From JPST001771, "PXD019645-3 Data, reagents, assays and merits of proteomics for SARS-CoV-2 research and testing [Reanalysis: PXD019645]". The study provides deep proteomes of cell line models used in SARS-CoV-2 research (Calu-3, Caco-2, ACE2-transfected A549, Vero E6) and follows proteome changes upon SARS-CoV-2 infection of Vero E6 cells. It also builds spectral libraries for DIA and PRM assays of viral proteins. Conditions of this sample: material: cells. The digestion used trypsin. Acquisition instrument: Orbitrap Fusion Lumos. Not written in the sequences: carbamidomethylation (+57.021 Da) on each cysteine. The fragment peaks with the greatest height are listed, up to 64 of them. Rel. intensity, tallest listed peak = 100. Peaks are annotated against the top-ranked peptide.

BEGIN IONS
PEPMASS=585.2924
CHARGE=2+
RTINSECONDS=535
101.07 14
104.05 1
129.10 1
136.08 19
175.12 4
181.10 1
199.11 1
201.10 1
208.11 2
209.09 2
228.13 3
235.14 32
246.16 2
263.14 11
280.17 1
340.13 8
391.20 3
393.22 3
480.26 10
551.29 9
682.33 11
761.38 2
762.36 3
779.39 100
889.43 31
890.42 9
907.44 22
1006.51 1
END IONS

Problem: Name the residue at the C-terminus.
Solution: It is arginine (R).

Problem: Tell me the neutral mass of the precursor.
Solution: That works out to 1168.570 Da: (m/z − 1.00728) × 2.

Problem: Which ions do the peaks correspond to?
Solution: imm Q (101.07), imm M (104.05), imm Y (136.08), y1 (175.12), internal-VQ (228.13), a2 (235.14), y2 (246.16), b2 (263.14), b3 (391.20), y3 (393.22), y4 (480.26), y5 (551.29), y6 (682.33), y7-H2O (761.38), y7-NH3 (762.36), y7 (779.39), y8-H2O (889.43), y8-NH3 (890.42), y8 (907.44), y9 (1006.51)

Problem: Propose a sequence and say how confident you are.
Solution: YVQPMASFAR
Confidence in the match: confident

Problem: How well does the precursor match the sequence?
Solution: Calculation gives m/z 585.2922, hence an error of +0.3 ppm.

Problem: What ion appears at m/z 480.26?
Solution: Ion y4 is the peak at m/z 480.26: the last 4 residues (SFAR), charge 1+.

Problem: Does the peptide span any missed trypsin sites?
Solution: No site was missed.

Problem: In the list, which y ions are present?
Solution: y1, y2, y3, y4, y5, y6, y7, y8 and y9.